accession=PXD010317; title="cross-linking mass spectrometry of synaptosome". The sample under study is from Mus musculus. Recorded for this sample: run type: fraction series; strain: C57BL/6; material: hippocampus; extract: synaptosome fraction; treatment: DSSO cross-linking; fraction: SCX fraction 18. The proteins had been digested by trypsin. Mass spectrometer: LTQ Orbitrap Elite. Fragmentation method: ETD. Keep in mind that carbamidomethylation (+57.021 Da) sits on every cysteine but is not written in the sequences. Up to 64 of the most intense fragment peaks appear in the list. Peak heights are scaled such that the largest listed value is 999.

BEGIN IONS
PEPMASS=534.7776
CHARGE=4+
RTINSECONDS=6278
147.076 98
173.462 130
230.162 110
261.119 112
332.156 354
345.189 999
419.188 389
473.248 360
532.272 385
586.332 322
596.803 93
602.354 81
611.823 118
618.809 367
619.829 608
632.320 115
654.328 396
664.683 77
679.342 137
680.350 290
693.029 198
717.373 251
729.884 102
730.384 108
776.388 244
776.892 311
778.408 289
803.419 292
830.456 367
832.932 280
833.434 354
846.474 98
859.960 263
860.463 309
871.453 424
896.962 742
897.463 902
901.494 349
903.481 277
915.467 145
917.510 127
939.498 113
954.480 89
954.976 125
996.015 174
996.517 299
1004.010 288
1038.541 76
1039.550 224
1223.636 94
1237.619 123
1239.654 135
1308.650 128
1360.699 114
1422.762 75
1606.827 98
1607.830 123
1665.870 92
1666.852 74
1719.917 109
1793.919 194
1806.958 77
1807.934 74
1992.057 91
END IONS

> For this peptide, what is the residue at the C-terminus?
Lysine, K.

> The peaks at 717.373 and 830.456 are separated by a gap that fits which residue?
Between the peaks lies a gap of 113.083, matching leucine or isoleucine (L/I), for which the residue mass is 113.084.

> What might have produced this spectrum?
ENASIFVHSPHALMLQDVK, probability 99%

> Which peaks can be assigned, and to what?
- 602.35: y5
- 846.47: y7
- 917.51: y8
- 230.16: z2
- 345.19: z3
- 473.25: z4
- 586.33: z5
- 717.37: z6
- 830.46: z7
- 901.49: z8
- 611.82: z11++
- 680.35: z12++
- 729.88: z13++
- 803.42: z14++
- 859.96: z15++
- 903.48: z16++
- 996.02: z18++
- 147.08: c1
- 261.12: c2
- 332.16: c3
- 419.19: c4
- 532.27: c5
- 679.34: c6
- 778.41: c7
- 915.47: c8
- 618.81: c11++
- 654.33: c12++
- 776.39: c14++
- 832.93: c15++
- 896.96: c16++
- 954.48: c17++
- 1004.01: c18++
- 1360.70: z12+H
- 1719.92: z15+H
- 1806.96: z16+H
- 730.38: z13++ M+1
- 776.89: c14++ M+1
- 833.43: c15++ M+1
- 860.46: z15++ M+1
- 897.46: c16++ M+1
- 954.98: c17++ M+1
- 996.52: z18++ M+1